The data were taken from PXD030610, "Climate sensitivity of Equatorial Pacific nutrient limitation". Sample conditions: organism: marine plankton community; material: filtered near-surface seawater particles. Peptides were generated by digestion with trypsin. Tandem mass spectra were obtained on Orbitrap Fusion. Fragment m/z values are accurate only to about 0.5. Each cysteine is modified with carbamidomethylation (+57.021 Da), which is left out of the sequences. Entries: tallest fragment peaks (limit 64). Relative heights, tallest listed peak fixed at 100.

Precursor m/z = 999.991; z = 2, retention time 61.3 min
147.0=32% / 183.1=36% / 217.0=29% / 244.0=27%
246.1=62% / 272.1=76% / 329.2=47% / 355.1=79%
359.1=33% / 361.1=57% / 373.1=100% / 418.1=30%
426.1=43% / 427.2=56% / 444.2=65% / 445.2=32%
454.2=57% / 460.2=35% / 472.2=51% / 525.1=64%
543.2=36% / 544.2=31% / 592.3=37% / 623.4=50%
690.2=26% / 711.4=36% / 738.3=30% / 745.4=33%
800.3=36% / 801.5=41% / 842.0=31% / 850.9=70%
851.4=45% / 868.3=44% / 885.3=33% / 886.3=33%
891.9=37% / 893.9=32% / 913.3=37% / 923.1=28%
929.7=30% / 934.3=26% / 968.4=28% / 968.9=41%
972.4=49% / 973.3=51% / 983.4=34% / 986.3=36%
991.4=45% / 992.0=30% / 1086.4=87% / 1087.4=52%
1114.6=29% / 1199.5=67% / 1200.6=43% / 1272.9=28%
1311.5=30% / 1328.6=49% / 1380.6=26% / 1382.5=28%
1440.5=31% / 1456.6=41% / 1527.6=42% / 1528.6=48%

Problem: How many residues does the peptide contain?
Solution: The peptide has 18 residues.

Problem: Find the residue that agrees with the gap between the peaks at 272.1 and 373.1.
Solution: Delta = 101.0; match: threonine (T) (residue mass 101.0).

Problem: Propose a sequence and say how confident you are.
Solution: VGDTVAQELNSFDYVDVK
Conf.: very high, 99%
Runners-up: none

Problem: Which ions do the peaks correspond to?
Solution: y1 147.0 | a3 244.0 | y2 246.1 | b3 272.1 | b4-H2O 355.1 | y3 361.1 | b4 373.1 | a5 444.2 | b5-H2O 454.2 | y4 460.2 | b5 472.2 | b6 543.2 | y5 623.4 | y6 738.3 | b8 800.3 | y7 885.3 | y8 972.4 | y9 1086.4 | y9 isotope 1087.4 | b11 1114.6 | y10 1199.5 | y10 isotope 1200.6 | y11-NH3 1311.5 | y11 1328.6 | y12 1456.6 | y13 1527.6 | y13 isotope 1528.6

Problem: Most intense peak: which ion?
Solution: The ion b4 gives the peak at m/z 373.1; it corresponds to the first 4 residues (VGDT), charge 1+.